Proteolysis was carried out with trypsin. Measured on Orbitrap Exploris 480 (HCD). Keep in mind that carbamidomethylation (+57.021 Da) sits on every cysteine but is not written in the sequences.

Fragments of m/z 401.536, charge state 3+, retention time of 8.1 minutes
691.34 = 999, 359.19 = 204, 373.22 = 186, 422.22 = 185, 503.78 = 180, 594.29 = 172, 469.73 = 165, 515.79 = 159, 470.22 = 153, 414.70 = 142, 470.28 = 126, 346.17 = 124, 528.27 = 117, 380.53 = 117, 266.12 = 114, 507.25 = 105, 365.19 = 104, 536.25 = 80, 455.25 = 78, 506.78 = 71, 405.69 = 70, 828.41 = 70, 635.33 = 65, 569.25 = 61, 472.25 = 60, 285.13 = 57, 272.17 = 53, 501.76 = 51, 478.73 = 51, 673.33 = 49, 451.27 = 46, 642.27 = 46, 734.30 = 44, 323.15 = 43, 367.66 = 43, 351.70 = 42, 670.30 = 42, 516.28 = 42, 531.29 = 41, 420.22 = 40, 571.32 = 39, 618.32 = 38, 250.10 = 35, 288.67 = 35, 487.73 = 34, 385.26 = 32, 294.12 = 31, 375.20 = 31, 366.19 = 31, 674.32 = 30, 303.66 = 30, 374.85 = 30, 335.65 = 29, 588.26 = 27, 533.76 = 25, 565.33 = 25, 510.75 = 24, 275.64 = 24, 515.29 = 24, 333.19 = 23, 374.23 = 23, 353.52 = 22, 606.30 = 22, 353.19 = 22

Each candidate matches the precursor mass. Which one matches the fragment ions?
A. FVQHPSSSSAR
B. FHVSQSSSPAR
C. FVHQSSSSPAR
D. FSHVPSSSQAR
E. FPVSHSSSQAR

Best fit: A

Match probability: 99%
Marked peaks: 333.19 = y3; 420.22 = y4; 507.25 = y5; 594.29 = y6; 691.34 = y7; 346.17 = y7^2; 828.41 = y8; 414.70 = y8^2; 478.73 = y9^2; 528.27 = y10^2; 673.33 = y7-H2O; 674.32 = y7-NH3; 405.69 = y8-H2O^2; 469.73 = y9-H2O^2; 470.22 = b9-H2O^2; 266.12 = int(QH); 365.19 = int(VQH)